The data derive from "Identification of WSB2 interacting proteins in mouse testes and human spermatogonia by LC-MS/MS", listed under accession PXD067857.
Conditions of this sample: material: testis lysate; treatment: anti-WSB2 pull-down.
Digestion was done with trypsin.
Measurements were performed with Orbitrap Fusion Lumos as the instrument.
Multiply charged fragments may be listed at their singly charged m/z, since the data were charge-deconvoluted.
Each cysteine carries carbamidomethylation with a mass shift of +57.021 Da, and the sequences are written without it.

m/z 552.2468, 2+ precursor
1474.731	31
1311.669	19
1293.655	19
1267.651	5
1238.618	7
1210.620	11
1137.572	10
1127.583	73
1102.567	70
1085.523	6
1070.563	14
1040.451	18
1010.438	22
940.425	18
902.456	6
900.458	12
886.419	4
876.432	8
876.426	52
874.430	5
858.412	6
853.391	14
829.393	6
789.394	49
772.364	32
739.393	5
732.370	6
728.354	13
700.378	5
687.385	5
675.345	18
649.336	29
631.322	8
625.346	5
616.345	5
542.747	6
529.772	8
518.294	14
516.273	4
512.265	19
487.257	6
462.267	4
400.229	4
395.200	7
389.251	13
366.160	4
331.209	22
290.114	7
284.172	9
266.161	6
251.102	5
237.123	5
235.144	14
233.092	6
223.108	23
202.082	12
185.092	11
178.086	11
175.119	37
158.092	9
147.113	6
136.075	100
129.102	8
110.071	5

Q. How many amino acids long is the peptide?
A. Residue count: 9.

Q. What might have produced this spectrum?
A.
* YSGM(ox)METIR [near certain, 98%]

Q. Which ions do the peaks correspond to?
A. 175.119 y1+ +R | 389.251 y3+ +TI | 518.294 y4+ +E | 649.336 y5+ +M | 853.391 y7+ +GM(ox) | 940.425 y8+ +S | 251.102 b2+ +YS | 158.092 y1-NH3+ | 631.322 y5-H2O+ | 732.370 y6-CH4SO+ | 789.394 y7-CH4SO+ | 876.426 y8-CH4SO+ | 233.092 b2-H2O+ | 290.114 b3-H2O+ | 223.108 a2+ | 136.075 immonium Y

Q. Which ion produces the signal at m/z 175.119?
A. Ion y1+ is the peak at m/z 175.119: the last residue (R), charge 1+.

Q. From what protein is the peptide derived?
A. Unconventional myosin-VIIa (MYO7A, Q13402, Homo sapiens), residues 658 to 666 (other genes whose proteins hold it: 1).

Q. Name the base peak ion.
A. Peak m/z 136.075 -> immonium Y: the immonium ion of tyrosine.